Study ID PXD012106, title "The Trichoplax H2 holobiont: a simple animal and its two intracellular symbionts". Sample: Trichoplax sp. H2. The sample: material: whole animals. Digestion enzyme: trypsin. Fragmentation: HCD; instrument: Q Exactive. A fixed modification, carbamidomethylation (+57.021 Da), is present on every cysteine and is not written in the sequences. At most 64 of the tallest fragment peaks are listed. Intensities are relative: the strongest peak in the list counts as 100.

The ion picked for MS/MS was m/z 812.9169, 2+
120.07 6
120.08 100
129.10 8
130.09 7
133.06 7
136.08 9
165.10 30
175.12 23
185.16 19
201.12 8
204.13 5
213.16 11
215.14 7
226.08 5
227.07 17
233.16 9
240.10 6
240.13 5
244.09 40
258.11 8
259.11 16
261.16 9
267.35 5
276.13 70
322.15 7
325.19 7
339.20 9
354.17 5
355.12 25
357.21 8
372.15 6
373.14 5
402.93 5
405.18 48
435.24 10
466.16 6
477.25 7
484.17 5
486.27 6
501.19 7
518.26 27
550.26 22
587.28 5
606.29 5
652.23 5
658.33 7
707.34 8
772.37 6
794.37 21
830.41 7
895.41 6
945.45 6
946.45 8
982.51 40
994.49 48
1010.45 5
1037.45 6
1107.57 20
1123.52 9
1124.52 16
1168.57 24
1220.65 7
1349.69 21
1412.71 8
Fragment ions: 204.13 (y2) | 477.25 (y4) | 606.29 (y5) | 707.34 (y6) | 794.37 (y7) | 994.49 (y9) | 1107.57 (y10) | 1220.65 (y11) | 1349.69 (y12) | 276.13 (b2) | 405.18 (b3) | 518.26 (b4) | 129.10 (y1-H2O) | 130.09 (y1-NH3) | 259.11 (b2-NH3) | 201.12 (IS internal) | 240.10 (QE-H2O internal) | 258.11 (QE internal) | 120.08 (imm. F)
Proposed peptides:
* FQELISLSTECLGK - very high, 99%
Mods: only the fixed ones
Monoisotopic mass: 1623.8178 Da
Explained intensity: 47%
Backbone bonds with an ion: 9 of 13
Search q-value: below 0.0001
Source protein: B30.2/SPRY domain-containing protein (TRIADDRAFT_61890, B3SC93)
Precursor neutral mass: 1623.819 Da
Order taken from the database: F1-Q2, S6-L7, C11-L12, G13-K14